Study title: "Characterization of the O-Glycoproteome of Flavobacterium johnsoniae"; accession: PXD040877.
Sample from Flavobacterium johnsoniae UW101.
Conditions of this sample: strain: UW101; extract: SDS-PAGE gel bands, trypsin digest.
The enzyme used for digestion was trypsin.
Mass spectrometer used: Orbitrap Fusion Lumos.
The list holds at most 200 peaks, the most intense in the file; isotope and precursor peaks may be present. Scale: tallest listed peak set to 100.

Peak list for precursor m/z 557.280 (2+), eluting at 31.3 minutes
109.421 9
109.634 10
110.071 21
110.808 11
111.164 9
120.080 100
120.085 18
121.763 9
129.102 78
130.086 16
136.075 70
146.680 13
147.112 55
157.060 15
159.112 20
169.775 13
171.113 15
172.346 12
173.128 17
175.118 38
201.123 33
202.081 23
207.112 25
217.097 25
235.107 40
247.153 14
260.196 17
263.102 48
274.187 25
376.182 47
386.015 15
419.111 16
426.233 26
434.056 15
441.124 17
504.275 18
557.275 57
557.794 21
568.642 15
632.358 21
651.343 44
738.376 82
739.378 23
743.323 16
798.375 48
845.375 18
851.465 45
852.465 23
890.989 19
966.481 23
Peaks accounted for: 147.112: y1+ +K | 504.275: y4+ +KND | 651.343: y5+ +F | 851.465: y7+ +LS | 426.233: y7++ | 966.481: y8+ +D | 263.102: b2+ +FD | 376.182: b3+ +L | 738.376: b6+ +SFK | 129.102: y1-H2O+ | 130.086: y1-NH3+ | 235.107: a2+ | 557.275: prec++ | 173.128: int(LS-CO) | 201.123: int(LS) | 120.080: immonium F | 739.378: b6+ isotope | 852.465: y7+ isotope
Leading candidate: FDLSFKNDK (confidence 0.99)
Modified residues: none | Chemical formula: C51H76N12O16 | Cleavages seen: 7 of 8 | Neutral mass: 1112.545 Da | Stretches of unproven order: N7-D8